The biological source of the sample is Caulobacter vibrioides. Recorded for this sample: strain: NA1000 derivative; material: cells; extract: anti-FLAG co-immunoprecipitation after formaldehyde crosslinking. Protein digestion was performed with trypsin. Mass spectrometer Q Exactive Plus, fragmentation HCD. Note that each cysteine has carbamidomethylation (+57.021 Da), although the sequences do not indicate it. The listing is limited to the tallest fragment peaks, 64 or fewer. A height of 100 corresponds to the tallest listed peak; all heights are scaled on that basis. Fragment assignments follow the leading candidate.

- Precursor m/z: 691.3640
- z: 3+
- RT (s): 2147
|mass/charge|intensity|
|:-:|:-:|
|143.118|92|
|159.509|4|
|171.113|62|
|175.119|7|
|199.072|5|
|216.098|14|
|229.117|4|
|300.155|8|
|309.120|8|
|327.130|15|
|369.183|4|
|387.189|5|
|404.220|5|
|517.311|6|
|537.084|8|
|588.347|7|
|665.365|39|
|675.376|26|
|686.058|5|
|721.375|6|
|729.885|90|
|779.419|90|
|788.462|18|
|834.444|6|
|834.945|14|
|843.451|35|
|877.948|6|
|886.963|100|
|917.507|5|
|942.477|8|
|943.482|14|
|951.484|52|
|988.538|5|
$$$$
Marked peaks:
* 143.12 = a2
* 171.11 = b2
* 175.12 = y1
* 216.10 = int SQ
* 229.12 = int VE
* 300.16 = b3
* 387.19 = b4
* 404.22 = y3
* 517.31 = y4
* 588.35 = y5
* 665.37 = y12^2+
* 675.38 = y6
* 721.38 = y13-17^2+
* 729.89 = y13^2+
* 779.42 = y14^2+
* 788.46 = y7
* 834.44 = y15-18^2+
* 843.45 = y15^2+
* 877.95 = y16-18^2+
* 886.96 = y16^2+
* 917.51 = y8
* 942.48 = y17-18^2+
* 951.48 = y17^2+
* 988.54 = y9
Call: GLESQVEANRAEISALQTR 99%
Modifications: none; Elemental formula: C85H146N28O32; Error: +2.1 ppm; Explained intensity: 90%; Backbone bonds with an ion: 14 of 18; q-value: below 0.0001; Protein: Intermediate filament-like cell shape determinant creS (creS, A0A0H3CD98); Observed mass: 2071.070 Da; Order taken from the database: G1-L2, A8-R10, Q17-T18